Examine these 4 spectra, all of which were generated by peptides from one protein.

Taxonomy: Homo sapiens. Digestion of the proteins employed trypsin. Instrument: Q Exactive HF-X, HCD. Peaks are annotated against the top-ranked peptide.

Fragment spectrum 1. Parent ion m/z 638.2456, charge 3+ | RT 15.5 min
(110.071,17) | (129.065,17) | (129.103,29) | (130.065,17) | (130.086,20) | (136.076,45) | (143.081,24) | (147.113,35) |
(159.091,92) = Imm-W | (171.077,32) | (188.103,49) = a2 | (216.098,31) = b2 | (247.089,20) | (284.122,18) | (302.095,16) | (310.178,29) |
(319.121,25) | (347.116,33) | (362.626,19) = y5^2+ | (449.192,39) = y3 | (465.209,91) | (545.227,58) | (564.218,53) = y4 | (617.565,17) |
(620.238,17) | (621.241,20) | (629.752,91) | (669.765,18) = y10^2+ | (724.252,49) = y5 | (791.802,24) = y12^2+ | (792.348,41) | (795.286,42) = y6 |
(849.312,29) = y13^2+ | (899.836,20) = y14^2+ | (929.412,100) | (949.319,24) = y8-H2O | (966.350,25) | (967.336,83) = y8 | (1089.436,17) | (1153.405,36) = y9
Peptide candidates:
  NTDEDK[Carbamidomethyl]WGDAC[Carbamidomethyl]DNC[Carbamidomethyl]R [fairly confident]

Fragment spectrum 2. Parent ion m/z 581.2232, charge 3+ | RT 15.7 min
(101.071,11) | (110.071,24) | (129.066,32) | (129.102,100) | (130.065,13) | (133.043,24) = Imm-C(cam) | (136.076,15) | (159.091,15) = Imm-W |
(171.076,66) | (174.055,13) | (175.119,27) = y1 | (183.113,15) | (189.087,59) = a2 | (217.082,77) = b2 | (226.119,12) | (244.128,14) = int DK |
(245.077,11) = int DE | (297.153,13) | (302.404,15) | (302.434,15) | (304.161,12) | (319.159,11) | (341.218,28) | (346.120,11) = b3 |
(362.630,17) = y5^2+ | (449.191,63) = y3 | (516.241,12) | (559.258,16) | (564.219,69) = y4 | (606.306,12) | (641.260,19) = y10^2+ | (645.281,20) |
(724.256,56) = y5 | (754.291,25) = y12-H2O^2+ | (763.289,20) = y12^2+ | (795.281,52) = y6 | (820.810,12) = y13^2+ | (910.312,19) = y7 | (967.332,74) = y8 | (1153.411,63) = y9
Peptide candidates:
  TDEDKWGDAC[Carbamidomethyl]DNC[Carbamidomethyl]R [confident]

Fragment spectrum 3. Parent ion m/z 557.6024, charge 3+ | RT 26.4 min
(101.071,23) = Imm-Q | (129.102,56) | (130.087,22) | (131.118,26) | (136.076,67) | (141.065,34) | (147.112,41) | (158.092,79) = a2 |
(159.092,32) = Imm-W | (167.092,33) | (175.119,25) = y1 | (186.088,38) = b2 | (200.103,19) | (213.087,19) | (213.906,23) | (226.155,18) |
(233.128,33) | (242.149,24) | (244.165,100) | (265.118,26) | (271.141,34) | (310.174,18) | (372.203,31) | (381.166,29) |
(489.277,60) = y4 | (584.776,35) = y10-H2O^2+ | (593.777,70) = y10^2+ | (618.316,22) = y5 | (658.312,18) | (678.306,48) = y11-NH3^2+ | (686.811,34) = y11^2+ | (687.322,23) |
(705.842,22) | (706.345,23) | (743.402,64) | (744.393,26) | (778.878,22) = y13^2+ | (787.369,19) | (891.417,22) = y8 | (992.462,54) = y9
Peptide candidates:
  NALWH[Carbamidomethyl]TGDTESQVR [fairly confident]

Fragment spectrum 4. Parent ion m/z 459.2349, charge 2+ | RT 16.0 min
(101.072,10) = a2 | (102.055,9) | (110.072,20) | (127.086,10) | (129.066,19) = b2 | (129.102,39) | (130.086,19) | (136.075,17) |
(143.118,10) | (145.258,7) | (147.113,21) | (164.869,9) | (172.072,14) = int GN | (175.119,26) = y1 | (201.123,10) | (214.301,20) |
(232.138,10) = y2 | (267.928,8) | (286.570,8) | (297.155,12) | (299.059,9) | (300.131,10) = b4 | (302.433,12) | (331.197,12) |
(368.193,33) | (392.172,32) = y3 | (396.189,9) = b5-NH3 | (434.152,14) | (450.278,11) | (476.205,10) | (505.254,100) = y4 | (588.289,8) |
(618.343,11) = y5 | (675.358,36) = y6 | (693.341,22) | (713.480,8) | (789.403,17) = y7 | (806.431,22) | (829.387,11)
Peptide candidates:
  AGNGILC[Carbamidomethyl]GR [confident]

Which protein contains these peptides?
Cartilage oligomeric matrix protein (COMP, P49747).

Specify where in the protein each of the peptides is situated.
AGNGILCGR (260-268), NTDEDKWGDACDNCR (338-352), TDEDKWGDACDNCR (339-352), NALWHTGDTESQVR (652-665).

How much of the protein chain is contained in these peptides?
Residue count: 38 covered of 757 total (5%).